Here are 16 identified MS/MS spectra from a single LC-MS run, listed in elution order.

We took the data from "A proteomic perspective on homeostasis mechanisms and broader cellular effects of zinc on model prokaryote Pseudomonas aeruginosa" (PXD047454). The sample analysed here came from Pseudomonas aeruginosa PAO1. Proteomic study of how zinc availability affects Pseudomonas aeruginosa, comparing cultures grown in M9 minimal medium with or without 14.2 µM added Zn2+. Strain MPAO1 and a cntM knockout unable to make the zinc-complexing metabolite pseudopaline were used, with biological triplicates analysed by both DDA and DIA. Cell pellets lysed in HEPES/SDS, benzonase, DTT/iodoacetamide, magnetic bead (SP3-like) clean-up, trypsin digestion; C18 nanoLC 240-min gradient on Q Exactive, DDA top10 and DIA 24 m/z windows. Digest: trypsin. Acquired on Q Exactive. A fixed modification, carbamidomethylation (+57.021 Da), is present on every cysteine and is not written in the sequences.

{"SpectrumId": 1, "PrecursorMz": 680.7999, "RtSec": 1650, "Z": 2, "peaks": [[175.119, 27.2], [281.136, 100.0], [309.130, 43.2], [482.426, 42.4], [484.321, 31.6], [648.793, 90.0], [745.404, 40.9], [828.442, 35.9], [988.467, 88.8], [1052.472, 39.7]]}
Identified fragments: y1 175.119, y4 484.321, y6 745.404, y8 1052.472, b4 309.130, y7-CH4SO 828.442, y8-CH4SO 988.467, a4 281.136
Top hit: GGGHCM(+15.99)TCPIVR (fairly high, 90%)
Chemical formula: C53H89N19O17S3

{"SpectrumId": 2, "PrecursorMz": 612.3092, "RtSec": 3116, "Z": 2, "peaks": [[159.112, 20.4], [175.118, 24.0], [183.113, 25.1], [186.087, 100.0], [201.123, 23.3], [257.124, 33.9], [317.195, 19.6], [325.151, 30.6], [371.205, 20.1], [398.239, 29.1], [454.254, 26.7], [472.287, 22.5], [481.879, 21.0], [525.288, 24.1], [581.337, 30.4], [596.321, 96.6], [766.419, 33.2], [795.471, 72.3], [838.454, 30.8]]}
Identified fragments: y1 175.118, y3 317.195, y4 454.254, y5 525.288, y6 596.321, y8 838.454, b2 186.087, b3 257.124
Top hit: ANAEELAAHAAR (high, 99%)
Chemical formula: C50H82N18O18

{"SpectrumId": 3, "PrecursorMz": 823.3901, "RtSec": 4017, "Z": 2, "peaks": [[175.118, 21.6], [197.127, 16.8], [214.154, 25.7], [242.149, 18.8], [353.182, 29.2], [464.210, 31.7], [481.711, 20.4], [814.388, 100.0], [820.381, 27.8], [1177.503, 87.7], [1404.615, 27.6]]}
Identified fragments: y1 175.118, y4 464.210, y8 820.381, y12 1177.503, y15 1404.615, b2 242.149, b4-NH3 353.182, a2 214.154, p-H2O 2+ 814.388
Top hit: QLGAVDNGAGGEISSDR (fairly high, 90%)
Chemical formula: C65H108N22O28

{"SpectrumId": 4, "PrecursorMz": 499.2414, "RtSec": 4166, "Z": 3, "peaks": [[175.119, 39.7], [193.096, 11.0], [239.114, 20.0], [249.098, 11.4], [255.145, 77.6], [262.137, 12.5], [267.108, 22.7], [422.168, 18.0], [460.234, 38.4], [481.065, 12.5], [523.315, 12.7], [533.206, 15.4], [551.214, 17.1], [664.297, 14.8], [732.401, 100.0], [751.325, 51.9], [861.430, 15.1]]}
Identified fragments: y2 262.137, y3 422.168, y4 551.214, y5 664.297, y6 751.325, y4-H2O 533.206, y4-H2O 2+ 267.108
Top hit: IKGYEGPSLECDK (fairly high, 90%)
Chemical formula: C64H102N16O23S

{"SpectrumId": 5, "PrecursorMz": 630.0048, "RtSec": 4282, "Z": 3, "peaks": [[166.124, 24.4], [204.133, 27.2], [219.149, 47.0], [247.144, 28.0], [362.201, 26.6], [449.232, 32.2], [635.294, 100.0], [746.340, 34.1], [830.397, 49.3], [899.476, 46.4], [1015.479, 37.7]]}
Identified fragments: y2 204.133, y4 362.201, y5 449.232, y7 635.294, b9 899.476
Top hit: KVAPTDSTVLIQGESGTGK (fairly high, 90%)
Chemical formula: C80H138N22O30

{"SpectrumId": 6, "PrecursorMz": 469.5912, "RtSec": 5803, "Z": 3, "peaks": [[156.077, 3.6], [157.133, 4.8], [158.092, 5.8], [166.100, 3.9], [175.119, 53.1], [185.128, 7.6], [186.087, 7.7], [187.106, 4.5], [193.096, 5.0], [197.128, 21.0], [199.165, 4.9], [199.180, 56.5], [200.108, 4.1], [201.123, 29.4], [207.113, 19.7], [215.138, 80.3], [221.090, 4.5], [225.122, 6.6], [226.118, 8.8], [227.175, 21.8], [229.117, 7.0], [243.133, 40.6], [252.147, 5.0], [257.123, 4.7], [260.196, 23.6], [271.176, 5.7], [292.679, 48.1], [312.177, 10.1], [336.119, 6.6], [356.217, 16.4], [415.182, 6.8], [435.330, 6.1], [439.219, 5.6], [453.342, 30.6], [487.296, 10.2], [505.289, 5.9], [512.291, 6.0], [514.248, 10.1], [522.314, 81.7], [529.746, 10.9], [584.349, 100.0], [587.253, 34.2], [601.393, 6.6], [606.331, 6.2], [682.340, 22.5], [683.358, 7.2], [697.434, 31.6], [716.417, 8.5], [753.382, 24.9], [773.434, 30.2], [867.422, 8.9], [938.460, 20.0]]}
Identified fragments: y1 175.119, y2 312.177, y4 522.314, y5 682.340, y6 753.382, y7 867.422, y8 938.460, b2 227.175, b3 356.217, y1-NH3 158.092, y4-NH3 505.289, a2 199.180, internal ANA 257.123
Top hit: LLEIANACPIHR (high, 99%)
Chemical formula: C61H103N19O17S
Looks chimeric with: YGDLEVLK (2+, m/z 468.76): b2 221.090, y2 260.196, b3 336.119, y5 601.393, y6 716.417, y7 773.434

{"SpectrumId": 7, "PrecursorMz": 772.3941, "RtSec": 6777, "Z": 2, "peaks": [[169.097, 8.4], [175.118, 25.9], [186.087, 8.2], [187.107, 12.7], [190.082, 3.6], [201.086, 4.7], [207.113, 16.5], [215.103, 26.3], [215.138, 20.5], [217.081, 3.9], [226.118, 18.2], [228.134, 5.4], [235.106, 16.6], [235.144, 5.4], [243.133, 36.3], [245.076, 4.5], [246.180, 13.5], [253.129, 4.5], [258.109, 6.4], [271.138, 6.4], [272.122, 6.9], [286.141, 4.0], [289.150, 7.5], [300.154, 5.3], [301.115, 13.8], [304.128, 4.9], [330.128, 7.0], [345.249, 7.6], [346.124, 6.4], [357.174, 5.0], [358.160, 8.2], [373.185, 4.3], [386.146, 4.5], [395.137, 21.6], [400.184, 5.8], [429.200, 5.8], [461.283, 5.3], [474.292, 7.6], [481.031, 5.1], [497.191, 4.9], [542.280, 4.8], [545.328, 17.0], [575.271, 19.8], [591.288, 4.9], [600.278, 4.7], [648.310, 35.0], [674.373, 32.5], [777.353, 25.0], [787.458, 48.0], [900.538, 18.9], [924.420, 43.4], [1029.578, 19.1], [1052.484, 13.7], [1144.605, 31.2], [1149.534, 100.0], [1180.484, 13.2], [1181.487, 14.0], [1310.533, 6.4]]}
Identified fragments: y2 246.180, y3 345.249, y4 474.292, y5 545.328, y6 674.373, y7 787.458, y8 900.538, y9 1029.578, y10 1144.605, b2 215.103, b3 272.122, b4 400.184, b5-H2O 497.191, b10-H2O 1052.484, a2 187.107, internal AEV 300.154, internal DGQ 301.115, internal EAE 330.128, internal DEL 358.160, internal EAEV 429.200
Top hit: VDGQDELIEAEVVK (high, 99%)
Chemical formula: C66H110N16O26
Looks chimeric with: YACPQFEGGMLDR (2+, m/z 772.34): y1 175.118, b2 235.106, b3 395.137, y5 591.288, y6 648.310, y7 777.353, y8 924.420, y10 1149.534

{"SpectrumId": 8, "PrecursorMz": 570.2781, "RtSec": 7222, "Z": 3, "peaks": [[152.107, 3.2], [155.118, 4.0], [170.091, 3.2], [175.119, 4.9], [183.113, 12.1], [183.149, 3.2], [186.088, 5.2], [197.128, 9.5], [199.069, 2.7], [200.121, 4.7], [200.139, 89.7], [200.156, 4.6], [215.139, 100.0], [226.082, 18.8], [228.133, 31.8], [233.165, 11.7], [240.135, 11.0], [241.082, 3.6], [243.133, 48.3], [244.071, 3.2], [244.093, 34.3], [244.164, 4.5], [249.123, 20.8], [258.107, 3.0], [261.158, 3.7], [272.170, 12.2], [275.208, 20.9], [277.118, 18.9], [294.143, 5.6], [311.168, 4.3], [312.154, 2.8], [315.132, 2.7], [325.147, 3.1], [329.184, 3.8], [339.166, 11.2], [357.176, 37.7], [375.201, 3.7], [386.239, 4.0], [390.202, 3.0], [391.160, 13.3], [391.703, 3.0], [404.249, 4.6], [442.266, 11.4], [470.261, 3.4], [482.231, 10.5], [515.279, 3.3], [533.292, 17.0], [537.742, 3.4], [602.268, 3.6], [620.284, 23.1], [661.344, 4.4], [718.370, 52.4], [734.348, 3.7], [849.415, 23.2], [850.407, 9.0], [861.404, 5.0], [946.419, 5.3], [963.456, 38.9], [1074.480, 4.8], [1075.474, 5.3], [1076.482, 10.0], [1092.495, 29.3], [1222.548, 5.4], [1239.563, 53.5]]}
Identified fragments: y2 275.208, y3 404.249, y4 533.292, y5 661.344, y6 718.370, y7 849.415, y8 963.456, y8 2+ 482.231, y9 1092.495, y10 1239.563, y10 2+ 620.284, b2 243.133, b3 357.176, b4 470.261, y3-H2O 386.239, y4-H2O 515.279, y8-NH3 946.419, y9-H2O 1074.480, y9-NH3 1075.474, y9-H2O 2+ 537.742, y10-NH3 1222.548, b3-H2O 339.166, a2 215.139, a3 329.184, a4 442.266, internal GQ 186.088, internal NI-CO 200.139, internal EN-H2O 226.082, internal NI 228.133, internal IF-CO 233.165, internal EN 244.093, internal FE-CO 249.123, internal QE 258.107, internal IF 261.158, internal FE 277.118, internal GQE 315.132, internal NIF 375.201, internal IFE 390.202, internal FEN 391.160
Top hit: LENIFENMGQEEKK (high, 99%)
Chemical formula: C73H117N19O26S

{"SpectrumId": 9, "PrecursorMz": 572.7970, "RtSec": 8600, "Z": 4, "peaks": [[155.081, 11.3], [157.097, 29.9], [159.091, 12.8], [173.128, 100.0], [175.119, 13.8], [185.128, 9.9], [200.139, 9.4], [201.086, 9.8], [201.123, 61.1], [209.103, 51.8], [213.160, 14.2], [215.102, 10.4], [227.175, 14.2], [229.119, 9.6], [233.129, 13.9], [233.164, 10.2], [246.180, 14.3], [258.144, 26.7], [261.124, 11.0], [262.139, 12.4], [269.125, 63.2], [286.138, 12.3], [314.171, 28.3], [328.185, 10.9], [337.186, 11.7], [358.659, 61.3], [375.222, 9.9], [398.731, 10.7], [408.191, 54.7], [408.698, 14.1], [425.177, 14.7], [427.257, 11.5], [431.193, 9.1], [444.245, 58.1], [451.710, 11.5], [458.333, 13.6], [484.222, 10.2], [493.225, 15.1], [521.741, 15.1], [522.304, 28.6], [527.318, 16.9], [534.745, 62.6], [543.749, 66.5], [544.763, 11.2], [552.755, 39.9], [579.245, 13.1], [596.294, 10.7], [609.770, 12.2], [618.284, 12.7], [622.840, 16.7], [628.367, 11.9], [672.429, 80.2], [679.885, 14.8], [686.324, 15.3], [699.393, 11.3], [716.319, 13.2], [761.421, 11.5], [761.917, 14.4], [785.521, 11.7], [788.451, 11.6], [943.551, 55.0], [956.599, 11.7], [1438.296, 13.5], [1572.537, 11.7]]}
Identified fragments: y2 246.180, y4 458.333, y6 672.429, y7 785.521, y10 2+ 527.318, b2 209.103, b4 425.177, b6 579.245, b7 716.319, b7 2+ 358.659, b8 2+ 408.191, b9 2+ 451.710, b11 2+ 552.755, b12 2+ 618.284, b10-H2O 2+ 493.225, b11-H2O 2+ 543.749, internal PGN 269.125, internal VDV 314.171, internal IVD 328.185, internal IVDV 427.257, internal TTMP 431.193
Top hit: HASEPGHVSTTMPGNIVDVLVK (high, 99%)
Chemical formula: C99H162N28O32S

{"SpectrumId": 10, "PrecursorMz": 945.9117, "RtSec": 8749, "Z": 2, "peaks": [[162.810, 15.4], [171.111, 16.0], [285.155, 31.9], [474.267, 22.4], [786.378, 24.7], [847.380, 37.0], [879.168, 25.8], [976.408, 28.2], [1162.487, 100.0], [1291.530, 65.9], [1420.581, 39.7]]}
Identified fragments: y4 474.267, y7 847.380, y8 976.408, y9 1162.487, y10 1291.530, y11 1420.581, b2 171.111, b3 285.155
Top hit: IGNWEEWEDEEELGR (high, 99%)
Chemical formula: C82H115N21O31

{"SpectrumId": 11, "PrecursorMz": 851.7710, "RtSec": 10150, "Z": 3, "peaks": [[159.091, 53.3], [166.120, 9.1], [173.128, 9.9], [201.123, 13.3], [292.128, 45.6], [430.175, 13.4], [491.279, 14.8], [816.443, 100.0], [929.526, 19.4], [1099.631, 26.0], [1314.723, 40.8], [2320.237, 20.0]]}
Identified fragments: y4 491.279, y7 816.443, y8 929.526, y10 1099.631, y12 1314.723, b3 292.128, internal SL-CO 173.128, internal SL 201.123, imm(W) 159.091
Top hit: GAYQTFQGSLWSQGILPIDSEKK (fairly high, 90%)
Chemical formula: C116H177N29O36

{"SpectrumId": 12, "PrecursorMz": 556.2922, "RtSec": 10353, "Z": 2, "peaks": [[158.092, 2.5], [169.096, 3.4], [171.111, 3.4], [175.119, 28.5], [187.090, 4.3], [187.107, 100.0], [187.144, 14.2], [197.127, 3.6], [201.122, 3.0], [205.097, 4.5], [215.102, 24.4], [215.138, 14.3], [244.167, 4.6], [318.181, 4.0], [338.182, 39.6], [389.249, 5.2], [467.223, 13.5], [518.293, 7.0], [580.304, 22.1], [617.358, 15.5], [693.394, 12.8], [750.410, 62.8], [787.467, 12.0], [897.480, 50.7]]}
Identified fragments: y1 175.119, y2 338.182, y3 467.223, y4 580.304, y5 693.394, y6 750.410, y7 897.480, b2 215.102, y1-NH3 158.092, a2 187.107, internal GL 171.111, internal FG 205.097, internal FGL 318.181
Top hit: DVFGLLEYR (high, 99%)
Chemical formula: C52H78N12O15

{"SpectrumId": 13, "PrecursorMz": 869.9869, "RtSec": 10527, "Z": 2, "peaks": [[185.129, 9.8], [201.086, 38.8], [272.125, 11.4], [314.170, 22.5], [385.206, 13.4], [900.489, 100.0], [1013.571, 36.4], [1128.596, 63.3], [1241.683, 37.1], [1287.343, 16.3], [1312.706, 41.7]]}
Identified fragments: y9 900.489, y10 1013.571, y11 1128.596, y12 1241.683, y13 1312.706, b2 201.086, b3 314.170, internal AL 185.129
Top hit: EALLALDLPVAVASNSR (fairly high, 90%)
Chemical formula: C76H131N21O25

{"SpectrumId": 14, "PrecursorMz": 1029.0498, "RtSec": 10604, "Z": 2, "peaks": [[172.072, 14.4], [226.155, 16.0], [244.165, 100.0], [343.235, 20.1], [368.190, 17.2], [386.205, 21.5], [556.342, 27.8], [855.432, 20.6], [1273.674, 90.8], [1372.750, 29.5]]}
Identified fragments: y2 244.165, y3 343.235, y6 556.342, y12 1273.674, y13 1372.750, b2 172.072, b4 386.205, y2-H2O 226.155, b4-H2O 368.190
Top hit: GNITEGLVFENEVVGGVVPK (fairly high, 90%)
Chemical formula: C92H149N23O30

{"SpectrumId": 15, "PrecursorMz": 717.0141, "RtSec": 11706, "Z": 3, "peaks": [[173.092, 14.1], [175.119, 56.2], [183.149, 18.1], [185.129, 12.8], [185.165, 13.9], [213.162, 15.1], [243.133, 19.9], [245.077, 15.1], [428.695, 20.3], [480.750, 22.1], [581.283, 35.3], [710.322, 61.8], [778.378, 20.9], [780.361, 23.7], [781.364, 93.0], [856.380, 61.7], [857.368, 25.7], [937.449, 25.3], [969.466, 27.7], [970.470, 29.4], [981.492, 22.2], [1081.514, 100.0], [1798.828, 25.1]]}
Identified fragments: y1 175.119, y4 581.283, y5 710.322, y6 781.364, y8 937.449, y10 1081.514, b9 856.380, b10 969.466, internal EL 243.133, b10 isotope 970.470
Top hit: QGAAQAAEELVGSGVAEFMQR (fairly high, 90%)
Chemical formula: C90H145N27O32S

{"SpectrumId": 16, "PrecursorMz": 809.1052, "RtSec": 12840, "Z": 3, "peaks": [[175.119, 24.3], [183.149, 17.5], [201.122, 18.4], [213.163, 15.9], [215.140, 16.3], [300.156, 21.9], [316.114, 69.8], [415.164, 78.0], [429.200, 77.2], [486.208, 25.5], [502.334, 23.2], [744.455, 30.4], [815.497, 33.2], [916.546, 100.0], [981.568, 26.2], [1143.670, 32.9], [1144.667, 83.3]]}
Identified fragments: y1 175.119, y4 502.334, y6 744.455, y7 815.497, y8 916.546, y11 1143.670, b3 316.114, b4 429.200, internal LT 215.140, internal ADI 300.156, internal PMAD 415.164
Top hit: EADILPMADALAAGGLTALEITLR (fairly high, 90%)
Chemical formula: C106H181N27O35S